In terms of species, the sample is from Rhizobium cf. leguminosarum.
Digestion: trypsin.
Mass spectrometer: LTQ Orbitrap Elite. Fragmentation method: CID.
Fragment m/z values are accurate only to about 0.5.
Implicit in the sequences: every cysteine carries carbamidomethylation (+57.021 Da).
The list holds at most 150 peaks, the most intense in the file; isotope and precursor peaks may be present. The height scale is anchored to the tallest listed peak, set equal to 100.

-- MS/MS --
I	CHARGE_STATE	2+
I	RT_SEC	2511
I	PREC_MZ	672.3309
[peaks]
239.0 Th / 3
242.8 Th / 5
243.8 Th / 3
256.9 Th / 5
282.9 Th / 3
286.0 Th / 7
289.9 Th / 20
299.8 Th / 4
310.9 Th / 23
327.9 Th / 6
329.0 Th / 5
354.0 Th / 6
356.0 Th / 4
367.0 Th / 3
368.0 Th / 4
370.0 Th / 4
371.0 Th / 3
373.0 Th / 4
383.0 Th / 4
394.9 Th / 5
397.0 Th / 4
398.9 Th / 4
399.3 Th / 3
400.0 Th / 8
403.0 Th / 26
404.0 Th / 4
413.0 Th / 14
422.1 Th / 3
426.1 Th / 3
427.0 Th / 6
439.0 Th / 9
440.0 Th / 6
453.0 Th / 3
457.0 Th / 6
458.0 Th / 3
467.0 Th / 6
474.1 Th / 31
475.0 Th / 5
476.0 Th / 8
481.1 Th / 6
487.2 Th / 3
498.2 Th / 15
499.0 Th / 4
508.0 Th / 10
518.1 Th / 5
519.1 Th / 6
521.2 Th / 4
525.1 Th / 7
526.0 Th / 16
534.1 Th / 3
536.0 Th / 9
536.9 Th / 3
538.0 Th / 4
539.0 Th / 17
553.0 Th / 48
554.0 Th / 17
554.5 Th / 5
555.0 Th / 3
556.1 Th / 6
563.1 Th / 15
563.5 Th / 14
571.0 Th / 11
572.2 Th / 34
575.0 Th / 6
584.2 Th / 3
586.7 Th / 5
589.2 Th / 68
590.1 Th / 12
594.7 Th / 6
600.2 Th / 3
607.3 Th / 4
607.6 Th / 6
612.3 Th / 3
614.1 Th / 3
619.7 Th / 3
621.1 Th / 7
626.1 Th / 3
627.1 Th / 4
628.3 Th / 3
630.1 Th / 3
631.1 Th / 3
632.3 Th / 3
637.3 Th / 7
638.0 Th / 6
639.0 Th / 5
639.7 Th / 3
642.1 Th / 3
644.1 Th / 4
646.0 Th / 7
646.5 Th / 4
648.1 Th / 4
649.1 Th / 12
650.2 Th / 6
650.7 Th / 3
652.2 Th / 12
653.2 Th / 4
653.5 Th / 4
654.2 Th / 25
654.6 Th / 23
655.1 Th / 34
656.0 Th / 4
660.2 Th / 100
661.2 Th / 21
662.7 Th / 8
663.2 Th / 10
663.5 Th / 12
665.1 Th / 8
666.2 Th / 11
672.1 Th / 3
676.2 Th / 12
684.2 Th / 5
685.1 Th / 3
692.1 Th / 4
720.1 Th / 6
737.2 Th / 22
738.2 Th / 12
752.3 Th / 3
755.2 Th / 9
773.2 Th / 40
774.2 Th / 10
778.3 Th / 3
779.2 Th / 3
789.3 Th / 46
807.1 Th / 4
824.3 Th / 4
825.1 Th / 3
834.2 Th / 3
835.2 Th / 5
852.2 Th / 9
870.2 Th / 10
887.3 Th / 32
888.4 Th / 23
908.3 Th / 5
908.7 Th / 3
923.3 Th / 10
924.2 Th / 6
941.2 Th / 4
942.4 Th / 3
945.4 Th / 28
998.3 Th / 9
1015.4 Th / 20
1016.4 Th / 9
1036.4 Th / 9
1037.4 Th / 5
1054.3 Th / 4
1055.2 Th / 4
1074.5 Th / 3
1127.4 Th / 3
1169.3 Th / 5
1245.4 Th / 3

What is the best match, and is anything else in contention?
EAQQNLADALDR [confident, 99%]

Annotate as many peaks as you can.
y2 = 289.9 | y3 = 403.0 | y4 = 474.1 | y5 = 589.2 | y6 = 660.2 | y7 = 773.2 | y8 = 887.3 | y9 = 1015.4 | y9²⁺ = 508.0 | b4 = 457.0 | b5 = 571.0 | b6 = 684.2 | b7 = 755.2 | b8 = 870.2 | b9 = 941.2 | b10 = 1054.3 | b11 = 1169.3 | y9-NH3 = 998.3 | b4-H2O = 439.0 | b5-H2O = 553.0 | b6-H2O = 666.2 | b7-H2O = 737.2 | b8-H2O = 852.2 | b9-H2O = 923.3 | b10-H2O = 1036.4 | y10²⁺ or y5-NH3 = 572.2 | parent-H2O²⁺ = 663.2 | y3 M+1 = 404.0 | y4 M+1 = 475.0 | y5 M+1 = 590.1 | y6 M+1 = 661.2 | y7 M+1 = 774.2 | y8 M+1 = 888.4 | y9 M+1 = 1016.4